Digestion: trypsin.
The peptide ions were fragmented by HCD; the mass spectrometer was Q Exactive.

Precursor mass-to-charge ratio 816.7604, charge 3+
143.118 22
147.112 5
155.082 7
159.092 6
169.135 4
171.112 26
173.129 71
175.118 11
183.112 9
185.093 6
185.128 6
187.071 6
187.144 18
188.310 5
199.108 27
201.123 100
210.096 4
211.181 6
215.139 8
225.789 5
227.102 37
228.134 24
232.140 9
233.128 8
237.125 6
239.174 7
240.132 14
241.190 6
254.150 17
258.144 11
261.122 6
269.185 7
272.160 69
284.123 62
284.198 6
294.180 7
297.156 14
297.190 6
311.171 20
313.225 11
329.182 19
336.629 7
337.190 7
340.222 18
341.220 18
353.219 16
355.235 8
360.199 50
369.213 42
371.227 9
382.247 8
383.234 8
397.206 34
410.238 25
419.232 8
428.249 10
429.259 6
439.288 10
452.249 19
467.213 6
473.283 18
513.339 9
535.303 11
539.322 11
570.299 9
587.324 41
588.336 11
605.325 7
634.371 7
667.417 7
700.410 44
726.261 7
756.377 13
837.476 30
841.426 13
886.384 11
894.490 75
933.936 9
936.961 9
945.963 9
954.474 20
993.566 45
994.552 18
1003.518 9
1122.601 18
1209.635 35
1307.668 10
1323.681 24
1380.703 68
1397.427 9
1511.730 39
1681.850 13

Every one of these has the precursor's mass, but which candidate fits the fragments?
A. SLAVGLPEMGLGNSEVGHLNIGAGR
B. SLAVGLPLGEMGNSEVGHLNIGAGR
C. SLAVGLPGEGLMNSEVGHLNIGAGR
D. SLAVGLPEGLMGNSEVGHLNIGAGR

D, sequence SLAVGLPEGLMGNSEVGHLNIGAGR.

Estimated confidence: almost certain, 99%
Explained peaks: 175.118 [y1] | 232.140 [y2] | 360.199 [y4] | 473.283 [y5] | 587.324 [y6] | 700.410 [y7] | 837.476 [y8] | 419.232 [y8^2+] | 894.490 [y9] | 993.566 [y10] | 1122.601 [y11] | 1209.635 [y12] | 605.325 [y12^2+] | 1323.681 [y13] | 1380.703 [y14] | 1511.730 [y15] | 756.377 [y15^2+] | 1681.850 [y17] | 841.426 [y17^2+] | 954.474 [y19^2+] | 201.123 [b2] | 272.160 [b3] | 371.227 [b4] | 428.249 [b5] | 570.299 [y6-17] | 945.963 [y19-17^2+] | 183.112 [b2-18] | 254.150 [b3-18] | 353.219 [b4-18] | 410.238 [b5-18] | 173.129 [a2] | 143.118 [int(AV-28)] | 171.112 [int(AV)] | 185.128 [int(LA)] | 187.071 [int(EG)] | 199.108 [int(PE-28)] | 227.102 [int(PE)] | 228.134 [int(LN)] | 284.123 [int(PEG)] | 284.198 [int(LAV)] | 341.220 [int(LNI)] | 397.206 [int(GLPE)]